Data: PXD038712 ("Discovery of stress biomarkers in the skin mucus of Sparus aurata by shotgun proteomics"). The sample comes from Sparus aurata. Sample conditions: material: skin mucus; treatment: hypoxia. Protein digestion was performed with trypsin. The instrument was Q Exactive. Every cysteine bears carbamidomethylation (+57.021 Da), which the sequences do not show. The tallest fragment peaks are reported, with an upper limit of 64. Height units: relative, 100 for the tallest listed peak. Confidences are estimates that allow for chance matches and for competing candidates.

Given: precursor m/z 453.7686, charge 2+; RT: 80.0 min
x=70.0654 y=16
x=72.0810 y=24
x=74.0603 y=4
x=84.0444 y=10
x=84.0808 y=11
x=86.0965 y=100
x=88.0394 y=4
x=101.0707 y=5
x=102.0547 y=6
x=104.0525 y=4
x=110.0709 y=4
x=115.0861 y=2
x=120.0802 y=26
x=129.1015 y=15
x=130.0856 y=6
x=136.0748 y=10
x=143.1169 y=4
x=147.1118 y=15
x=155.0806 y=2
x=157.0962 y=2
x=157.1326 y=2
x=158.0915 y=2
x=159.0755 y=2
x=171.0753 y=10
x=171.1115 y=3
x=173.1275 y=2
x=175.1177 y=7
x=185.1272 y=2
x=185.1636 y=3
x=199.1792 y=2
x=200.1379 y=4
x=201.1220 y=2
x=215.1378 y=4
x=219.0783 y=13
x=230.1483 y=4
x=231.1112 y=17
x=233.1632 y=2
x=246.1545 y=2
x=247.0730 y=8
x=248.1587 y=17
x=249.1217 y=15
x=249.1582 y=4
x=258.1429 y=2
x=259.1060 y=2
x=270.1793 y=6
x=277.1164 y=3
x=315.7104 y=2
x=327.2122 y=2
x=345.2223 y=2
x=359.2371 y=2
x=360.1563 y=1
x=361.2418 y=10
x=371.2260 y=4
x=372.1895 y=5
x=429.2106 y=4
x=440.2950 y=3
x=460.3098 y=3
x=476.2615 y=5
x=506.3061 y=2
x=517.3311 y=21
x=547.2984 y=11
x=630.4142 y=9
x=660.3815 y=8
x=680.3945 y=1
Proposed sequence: EFLGVITK (99%)
Mods: none
Bond coverage: 6 of 7
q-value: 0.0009
From protein: Clustered mitochondria protein homolog (si:ch211-166a6.5, A0A671VX12)
Taxon: Sparus aurata
Observed mass: 905.523 Da
Residues whose order the peaks leave open: E1-F2
Fragment annotation: 72.08 -> imm(V), 74.06 -> imm(T), 84.04 -> imm(E-H2O), 84.08 -> imm(K-NH3), 86.10 -> imm(L/I), 102.05 -> a(1), 120.08 -> imm(F), 129.10 -> y(1)-H2O, 130.09 -> y(1)-NH3, 143.12 -> int(LG-CO), 147.11 -> y(1), 157.10 -> int(GV), 171.11 -> int(LG), 215.14 -> int(IT), 230.15 -> y(2)-H2O, 248.16 -> y(2), 249.12 -> a(2), 259.11 -> b(2)-H2O, 270.18 -> int(LGV), 277.12 -> b(2), 315.71 -> y(6)++, 361.24 -> y(3), 371.23 -> int(GVIT), 372.19 -> b(3)-H2O, 429.21 -> b(4)-H2O, 460.31 -> y(4), 517.33 -> y(5), 630.41 -> y(6)